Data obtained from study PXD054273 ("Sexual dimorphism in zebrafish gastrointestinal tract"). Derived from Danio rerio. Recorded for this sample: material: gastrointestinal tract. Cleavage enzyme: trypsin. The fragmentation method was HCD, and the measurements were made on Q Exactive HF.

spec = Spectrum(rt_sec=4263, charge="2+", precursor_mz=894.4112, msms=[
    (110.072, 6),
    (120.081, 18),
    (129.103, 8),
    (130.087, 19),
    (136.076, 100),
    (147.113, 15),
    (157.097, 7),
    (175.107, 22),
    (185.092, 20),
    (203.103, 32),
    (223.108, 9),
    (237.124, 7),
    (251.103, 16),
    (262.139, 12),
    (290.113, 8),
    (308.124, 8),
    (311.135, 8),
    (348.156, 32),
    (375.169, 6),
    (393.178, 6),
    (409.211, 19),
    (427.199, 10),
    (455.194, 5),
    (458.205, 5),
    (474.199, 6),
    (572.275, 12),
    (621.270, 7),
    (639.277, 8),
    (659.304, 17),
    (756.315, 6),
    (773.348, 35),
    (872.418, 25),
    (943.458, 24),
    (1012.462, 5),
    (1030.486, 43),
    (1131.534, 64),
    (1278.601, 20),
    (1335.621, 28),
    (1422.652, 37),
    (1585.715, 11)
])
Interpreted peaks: 147.113 y1 +K, 262.139 y2 +D, 409.211 y3 +F, 572.275 y4 +Y, 659.304 y5 +S, 773.348 y6 +N, 872.418 y7 +V, 943.458 y8 +A, 1030.486 y9 +S, 1131.534 y10 +T, 1278.601 y11 +F, 1335.621 y12 +G, 1422.652 y13 +S, 1585.715 y14 +Y, 203.103 b2 +TT, 129.103 y1-H2O, 130.087 y1-NH3, 756.315 y6-NH3, 185.092 b2-H2O, 348.156 b3-H2O, 639.277 b6-H2O, 175.107 a2, 223.108 internal-YS-CO, 251.103 internal-YS, 290.113 internal-YSG-H2O, 308.124 internal-YSG, 393.178 internal-SGFT, 455.194 internal-YSGF, 120.081 imm F, 136.076 imm Y
Sequence: TTYSGFTSAVNSYFDK
Assignment confidence: confident
Competing matches: nothing close
PTMs: none
Calculated mass: 1786.8050 Da
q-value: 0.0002
Protein: Beta-galactosidase (si:dkey-224e22.2, A0A8M3AS61)
Protein's organism: Danio rerio
Precursor neutral mass: 1786.808 Da
Order taken from the database: none